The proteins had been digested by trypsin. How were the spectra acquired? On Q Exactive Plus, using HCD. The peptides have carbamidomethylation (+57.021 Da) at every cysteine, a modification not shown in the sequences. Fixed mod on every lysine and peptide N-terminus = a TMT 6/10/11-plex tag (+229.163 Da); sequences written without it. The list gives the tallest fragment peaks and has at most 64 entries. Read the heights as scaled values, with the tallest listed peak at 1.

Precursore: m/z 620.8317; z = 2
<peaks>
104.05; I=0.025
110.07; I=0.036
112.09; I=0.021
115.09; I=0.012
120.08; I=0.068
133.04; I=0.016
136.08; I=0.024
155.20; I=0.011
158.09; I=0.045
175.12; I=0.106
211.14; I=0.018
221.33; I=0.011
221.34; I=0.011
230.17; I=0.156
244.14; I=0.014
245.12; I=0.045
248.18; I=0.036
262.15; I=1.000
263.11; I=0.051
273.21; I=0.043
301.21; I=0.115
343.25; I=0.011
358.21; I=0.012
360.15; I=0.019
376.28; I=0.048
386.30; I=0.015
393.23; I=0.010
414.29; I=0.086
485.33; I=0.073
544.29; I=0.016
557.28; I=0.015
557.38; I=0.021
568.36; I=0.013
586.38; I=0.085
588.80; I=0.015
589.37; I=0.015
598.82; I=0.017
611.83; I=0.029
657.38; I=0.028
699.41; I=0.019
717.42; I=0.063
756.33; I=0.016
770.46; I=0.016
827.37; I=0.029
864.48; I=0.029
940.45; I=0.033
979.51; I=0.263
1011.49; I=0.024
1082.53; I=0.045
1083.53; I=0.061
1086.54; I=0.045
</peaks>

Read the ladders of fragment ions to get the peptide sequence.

The neutral mass calculated from the precursor m/z 620.8317 and charge 2+ is 1239.649 Da.

In the y series, reading runs from the C-terminus and begins at water plus a proton (19.018):
y1 175.12: +156.10 = R
y2 262.15: +87.03 = S
y? 756.33: +494.18 = a gap, left open
y? 827.37: +71.04 = A
y? 940.45: +113.08 = L/I
From the end of the y ladder to the whole peptide (MH+): 300.21 = A with the terminal +229.16

Starting from a proton (1.007), the b series reads from the N-terminus:
b1 301.21: +300.20 = A with the terminal +229.16
b2 414.29: +113.08 = L/I
b3 485.33: +71.04 = A
b4 586.38: +101.05 = T
b5 717.42: +131.04 = M
b6 864.48: +147.06 = F
b7 979.51: +115.03 = D
Last b ion to whole peptide (MH+, less water): 243.14 = possibly R + S (order not shown)

Answer: the peptide is ALATMFDSR, with calculated mass 1239.648 Da. The masses do not tell L from I, so that choice is not read from the ladders.

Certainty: confident
What each peak is: 104.05 imm M, 112.09 imm R-NH3, 120.08 imm F, 158.09 y1-NH3, 175.12 y1, 230.17 intact tag, 244.14 y2-H2O, 245.12 y2-NH3, 262.15 y2, 273.21 a1, 301.21 b1, 360.15 y3-NH3, 386.30 a2, 414.29 b2, 485.33 b3, 568.36 b4-H2O, 586.38 b4, 611.83 precursor-H2O²⁺, 699.41 b5-H2O, 717.42 b5, 756.33 y6, 827.37 y7, 864.48 b6, 940.45 y8, 979.51 b7